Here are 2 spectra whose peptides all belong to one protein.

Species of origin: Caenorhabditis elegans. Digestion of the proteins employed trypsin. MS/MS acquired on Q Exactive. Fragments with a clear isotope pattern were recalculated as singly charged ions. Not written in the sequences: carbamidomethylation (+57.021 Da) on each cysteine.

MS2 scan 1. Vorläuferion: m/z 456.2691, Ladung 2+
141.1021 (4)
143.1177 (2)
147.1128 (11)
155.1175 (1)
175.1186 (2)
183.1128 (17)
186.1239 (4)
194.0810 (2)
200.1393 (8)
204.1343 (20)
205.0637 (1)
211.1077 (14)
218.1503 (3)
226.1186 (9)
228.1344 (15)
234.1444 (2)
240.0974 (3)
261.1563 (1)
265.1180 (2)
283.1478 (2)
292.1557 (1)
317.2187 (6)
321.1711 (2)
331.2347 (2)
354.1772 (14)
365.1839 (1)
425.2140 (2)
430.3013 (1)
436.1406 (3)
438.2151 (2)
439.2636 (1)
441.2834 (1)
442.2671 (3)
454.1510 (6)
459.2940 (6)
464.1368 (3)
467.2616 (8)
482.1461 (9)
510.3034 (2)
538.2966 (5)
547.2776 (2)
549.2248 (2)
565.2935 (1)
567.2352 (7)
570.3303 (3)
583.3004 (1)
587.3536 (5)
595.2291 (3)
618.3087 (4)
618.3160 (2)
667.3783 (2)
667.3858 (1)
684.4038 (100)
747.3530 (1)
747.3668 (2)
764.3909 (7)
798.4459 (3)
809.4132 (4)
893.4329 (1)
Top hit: LNPQQLAK, high, 99%
Interpreted peaks: 684.4038: y6, 228.1344: b2, 211.1077: b2-NH3, 354.1772: int. PQQ, 147.1128: y1, 226.1186: int. PQ, 467.2616: int. PQQL, 200.1393: a2, 459.2940: y4, 538.2966: int. PQQLA, 587.3536: y5, 218.1503: y2, 798.4459: y7, 442.2671: y4-NH3, 570.3303: y5-NH3, 331.2347: y3, 667.3783: y6-NH3, 441.2834: y4-H2O

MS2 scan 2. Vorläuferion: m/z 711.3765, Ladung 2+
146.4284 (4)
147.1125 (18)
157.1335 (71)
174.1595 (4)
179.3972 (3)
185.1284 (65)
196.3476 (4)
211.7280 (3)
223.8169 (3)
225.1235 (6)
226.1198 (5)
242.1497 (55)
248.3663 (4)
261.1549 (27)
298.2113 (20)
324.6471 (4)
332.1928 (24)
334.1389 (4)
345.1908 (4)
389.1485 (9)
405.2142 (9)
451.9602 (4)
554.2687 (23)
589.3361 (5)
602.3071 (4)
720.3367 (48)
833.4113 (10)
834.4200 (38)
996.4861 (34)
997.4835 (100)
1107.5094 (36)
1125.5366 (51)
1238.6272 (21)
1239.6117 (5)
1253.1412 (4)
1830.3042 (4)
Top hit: AIIQYLCEVANK, high, 99%
Interpreted peaks: 157.1335: a2, 185.1284: b2, 242.1497: int. IQ, 720.3367: y6, 1107.5094: y9-NH3, 996.4861: y8, 261.1549: y2, 332.1928: y3, 554.2687: y9-NH3(2+), 298.2113: b3, 147.1125: y1, 833.4113: y7, 389.1485: int. CEV, 405.2142: int. IQY, 589.3361: b5

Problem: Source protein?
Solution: Cytosolic carboxypeptidase 1 (ccpp-1, O76373).

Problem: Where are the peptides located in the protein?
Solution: LNPQQLAK (461-468), AIIQYLCEVANK (871-882).

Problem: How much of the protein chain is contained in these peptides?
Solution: The sequence coverage is 20 of 1015 residues, equal to 2%.